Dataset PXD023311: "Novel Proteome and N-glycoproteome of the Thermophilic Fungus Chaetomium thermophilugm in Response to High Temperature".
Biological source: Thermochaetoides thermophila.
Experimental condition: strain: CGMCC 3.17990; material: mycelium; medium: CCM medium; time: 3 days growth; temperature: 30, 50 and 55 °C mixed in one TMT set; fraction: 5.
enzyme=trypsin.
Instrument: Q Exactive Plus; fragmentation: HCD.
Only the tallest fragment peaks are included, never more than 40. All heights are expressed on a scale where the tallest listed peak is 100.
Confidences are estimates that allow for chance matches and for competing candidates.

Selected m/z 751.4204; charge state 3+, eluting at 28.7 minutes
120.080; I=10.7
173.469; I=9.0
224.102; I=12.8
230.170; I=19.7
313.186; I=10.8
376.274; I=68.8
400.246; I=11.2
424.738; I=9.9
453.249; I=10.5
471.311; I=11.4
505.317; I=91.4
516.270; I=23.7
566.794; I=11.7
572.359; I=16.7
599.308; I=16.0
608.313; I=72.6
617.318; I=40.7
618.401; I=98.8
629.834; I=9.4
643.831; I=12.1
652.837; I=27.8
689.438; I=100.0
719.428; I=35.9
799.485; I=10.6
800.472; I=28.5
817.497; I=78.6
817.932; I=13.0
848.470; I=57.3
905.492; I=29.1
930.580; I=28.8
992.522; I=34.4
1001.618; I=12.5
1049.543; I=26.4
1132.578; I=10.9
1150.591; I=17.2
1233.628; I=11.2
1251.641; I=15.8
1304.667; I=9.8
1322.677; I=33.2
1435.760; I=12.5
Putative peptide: [TMT6plex]-IQTFEGSGTTAIQALEK[TMT6plex]
Reliability: near certain, 99%
Error: -3.2 ppm
Explained intensity: 77%
Cleavages seen: 15 of 16
From protein: DNA-directed RNA polymerase-like protein (CTHT_0023150, G0S4Q4)
Taxon: Chaetomium thermophilum
Order not shown by the fragments: I1-Q2
Fragment annotation:
120.080: imm F
230.170: whole tag
313.186: internal AIQ
376.274: y1
400.246: y5-H2O^2
471.311: b2
505.317: y2
572.359: b3
618.401: y3
689.438: y4
719.428: b4
799.485: y5-H2O
800.472: y5-NH3
817.497: y5
848.470: b5
905.492: b6
930.580: y6
992.522: b7
1001.618: y7
1049.543: b8
1132.578: b9-H2O
1150.591: b9
1233.628: b10-H2O
1251.641: b10
1304.667: b11-H2O
1322.677: b11
1435.760: b12